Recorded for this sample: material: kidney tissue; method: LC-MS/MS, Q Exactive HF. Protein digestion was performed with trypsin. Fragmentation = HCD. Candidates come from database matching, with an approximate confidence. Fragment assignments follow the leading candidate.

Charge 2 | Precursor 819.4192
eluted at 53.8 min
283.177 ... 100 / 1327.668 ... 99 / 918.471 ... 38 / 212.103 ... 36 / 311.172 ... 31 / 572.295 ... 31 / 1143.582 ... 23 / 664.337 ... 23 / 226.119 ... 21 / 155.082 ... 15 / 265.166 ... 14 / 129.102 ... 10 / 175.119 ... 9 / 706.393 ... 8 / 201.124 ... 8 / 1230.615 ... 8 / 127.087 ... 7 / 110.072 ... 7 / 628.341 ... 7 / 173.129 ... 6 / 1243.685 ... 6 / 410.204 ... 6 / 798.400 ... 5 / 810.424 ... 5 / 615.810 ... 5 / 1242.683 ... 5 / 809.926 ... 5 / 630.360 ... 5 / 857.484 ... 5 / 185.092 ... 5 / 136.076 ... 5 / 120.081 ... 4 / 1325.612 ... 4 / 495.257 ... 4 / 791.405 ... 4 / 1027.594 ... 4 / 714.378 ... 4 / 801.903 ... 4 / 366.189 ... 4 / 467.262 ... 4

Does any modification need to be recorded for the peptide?
Modifications to report: none.

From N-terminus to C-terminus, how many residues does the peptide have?
The peptide has 16 residues.

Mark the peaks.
{"y1": 175.119, "y6": 706.393, "y8": 918.471, "y10": 1143.582, "y10(2+)": 572.295, "y11": 1230.615, "y11(2+)": 615.810, "y12": 1327.668, "y12(2+)": 664.337, "b2": 155.082, "b3": 212.103, "b4": 311.172, "b6": 495.257, "a2": 127.087, "a4": 283.177, "a6": 467.262, "int. VT-CO": 173.129, "int. PS": 185.092, "int. VT": 201.124, "int. PQ": 226.119, "int. PSPQ": 410.204}

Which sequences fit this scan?
GPGVPSPQPDVTMLSR
ID confidence: 0.99
Other contenders: n/a

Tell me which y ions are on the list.
y1, y6, y8, y10, y11 and y12.

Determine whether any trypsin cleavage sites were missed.
No site was missed.